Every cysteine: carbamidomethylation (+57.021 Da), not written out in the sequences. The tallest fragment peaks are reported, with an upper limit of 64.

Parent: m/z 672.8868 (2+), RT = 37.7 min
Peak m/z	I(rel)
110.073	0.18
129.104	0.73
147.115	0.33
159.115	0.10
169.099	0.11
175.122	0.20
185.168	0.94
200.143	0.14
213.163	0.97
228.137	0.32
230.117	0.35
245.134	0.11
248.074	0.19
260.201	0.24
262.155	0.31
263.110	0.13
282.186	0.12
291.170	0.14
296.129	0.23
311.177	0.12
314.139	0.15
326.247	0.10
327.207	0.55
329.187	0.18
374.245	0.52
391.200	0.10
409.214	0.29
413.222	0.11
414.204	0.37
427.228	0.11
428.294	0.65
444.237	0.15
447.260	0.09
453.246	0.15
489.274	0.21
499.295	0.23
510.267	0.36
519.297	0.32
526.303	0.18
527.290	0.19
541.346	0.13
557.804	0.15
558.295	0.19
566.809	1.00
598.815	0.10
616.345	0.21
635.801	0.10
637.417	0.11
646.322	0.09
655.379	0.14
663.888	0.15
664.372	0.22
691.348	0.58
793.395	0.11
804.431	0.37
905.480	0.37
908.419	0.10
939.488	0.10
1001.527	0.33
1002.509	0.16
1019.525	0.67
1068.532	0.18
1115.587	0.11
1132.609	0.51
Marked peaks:
  175.122 y1 +R
  262.155 y2 +S
  391.200 y3 +E
  519.297 y4 +K
  691.348 y6 +GD
  804.431 y7 +L
  905.480 y8 +T
  453.246 y8²⁺
  1019.525 y9 +N
  510.267 y9²⁺
  1132.609 y10 +I
  566.809 y10²⁺
  616.345 y11²⁺ +V
  213.163 b2 +LV
  326.247 b3 +I
  541.346 b5 +NT
  444.237 y8-H2O²⁺
  1115.587 y10-NH3
  557.804 y10-H2O²⁺
  558.295 y10-NH3²⁺
  185.168 a2
  663.888 p-H2O²⁺
  664.372 p-NH3²⁺
  200.143 internal-IN-CO
  228.137 internal-IN
  311.177 internal-INT-H2O
  327.207 internal-VIN
  329.187 internal-INT
Match: LVINTLGDKESR (very high)
Calculated monoisotopic mass: 1343.7409 Da; Precursor error: +13.5 ppm; Share of listed intensity explained: 56%; Protein match: Histidine--tRNA ligase (hisS, A0AAW8RCM8); Observed mass: 1343.759 Da; Stretches of unproven order: G7-D8

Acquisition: Experimental condition: material: bacterial cells; medium: meat simulation medium; time: exponential growth phase. Protein digestion was performed with trypsin. How were the spectra acquired? On Q Exactive HF-X, using HCD.